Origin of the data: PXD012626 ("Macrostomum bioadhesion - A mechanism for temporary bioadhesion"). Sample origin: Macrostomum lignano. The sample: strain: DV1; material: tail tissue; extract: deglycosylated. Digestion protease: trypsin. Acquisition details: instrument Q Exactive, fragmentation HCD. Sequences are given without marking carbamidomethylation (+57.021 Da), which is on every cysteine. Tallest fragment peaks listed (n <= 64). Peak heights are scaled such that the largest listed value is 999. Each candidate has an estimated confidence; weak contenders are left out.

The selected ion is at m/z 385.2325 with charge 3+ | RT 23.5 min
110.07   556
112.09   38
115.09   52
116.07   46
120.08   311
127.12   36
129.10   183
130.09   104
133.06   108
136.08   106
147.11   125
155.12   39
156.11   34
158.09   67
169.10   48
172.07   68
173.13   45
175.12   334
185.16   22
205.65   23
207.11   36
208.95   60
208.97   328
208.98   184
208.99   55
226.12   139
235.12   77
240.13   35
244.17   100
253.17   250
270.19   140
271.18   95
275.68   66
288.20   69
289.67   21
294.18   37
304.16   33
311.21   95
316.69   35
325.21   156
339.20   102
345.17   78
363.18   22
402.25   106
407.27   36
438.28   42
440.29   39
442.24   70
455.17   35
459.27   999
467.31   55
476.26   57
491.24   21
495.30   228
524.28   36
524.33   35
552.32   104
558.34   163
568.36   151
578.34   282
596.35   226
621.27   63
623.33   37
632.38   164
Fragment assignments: y1 +R at 175.12; y2 +I at 288.20; y3 +N at 402.25; y4 +G at 459.27; y5 +V at 558.34; b2 +LR at 270.19; b4 +PA at 438.28; b5 +G at 495.30; b6 +T at 596.35; y1-NH3 at 158.09; y2-NH3 at 271.18; y4-NH3 at 442.24; b2-NH3 at 253.17; b6-H2O at 578.34; b6-H2O 2+ at 289.67; a5 at 467.31; a6 at 568.36; internal-PA at 169.10; internal-GN at 172.07; internal-PAG at 226.12; imm. R-NH3 at 112.09
Assignment: LRPAGTVGNIR [confident, 99%]
Chemical formula: C49H88N18O14
Calculated mass: 1152.6727 Da
Neutral mass: 1152.676 Da
Stretches of unproven order: L1-R2, P3-A4